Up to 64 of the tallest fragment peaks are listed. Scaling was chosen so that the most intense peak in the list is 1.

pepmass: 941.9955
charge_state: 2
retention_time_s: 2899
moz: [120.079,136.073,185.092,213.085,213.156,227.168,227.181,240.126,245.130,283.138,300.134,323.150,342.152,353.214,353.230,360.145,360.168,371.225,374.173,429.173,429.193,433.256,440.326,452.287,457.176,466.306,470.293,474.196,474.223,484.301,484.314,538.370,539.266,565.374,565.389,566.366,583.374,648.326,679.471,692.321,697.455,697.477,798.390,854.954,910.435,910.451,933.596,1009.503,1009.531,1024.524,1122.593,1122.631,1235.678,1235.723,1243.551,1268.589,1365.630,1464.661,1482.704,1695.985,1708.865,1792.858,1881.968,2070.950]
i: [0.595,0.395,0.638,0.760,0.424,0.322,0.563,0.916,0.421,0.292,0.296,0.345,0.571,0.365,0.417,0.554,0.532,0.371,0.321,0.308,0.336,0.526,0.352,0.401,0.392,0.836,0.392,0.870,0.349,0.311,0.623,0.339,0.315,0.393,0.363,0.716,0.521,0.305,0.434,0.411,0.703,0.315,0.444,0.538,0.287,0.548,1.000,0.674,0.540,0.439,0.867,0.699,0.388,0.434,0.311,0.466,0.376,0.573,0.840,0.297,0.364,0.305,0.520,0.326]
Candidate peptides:
  DPFNPFELTNHAVLLVG | 0.90
Theoretical neutral mass: 1881.9625 Da
Cleavages seen: 7 of 16
Organism: Homo sapiens
Residues whose order the peaks leave open: D1-P2, P5-A12, V16-G17
Identified fragments: 213.085 b2+; 360.145 b3+; 474.196 b4+; 692.321 b12++; 1482.704 b13+; 798.390 b14++; 1708.865 b15+; 854.954 b15++; 342.152 b3-H2O+; 457.176 b4-NH3+; 1365.630 b12-H2O+; 1464.661 b13-H2O+; 185.092 a2+; 323.150 int. NHA; 374.173 int. PFE; 120.079 immonium F

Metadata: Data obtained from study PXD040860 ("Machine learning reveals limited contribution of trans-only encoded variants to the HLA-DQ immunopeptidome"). The origin of the sample is Homo sapiens. Sample details: run type: fraction series; strain: IHW09093; material: HLA-homozygous B lymphoblastoid cells; medium: RPMI with 15% fetal bovine serum and sodium pyruvate; extract: HLA-DQ-bound peptides (SPVL3 antibody affinity eluate); fraction: RP-HPLC fraction 27. Sample preparation did not include digestion with a protease. Tandem mass spectra were obtained on TripleTOF 5600.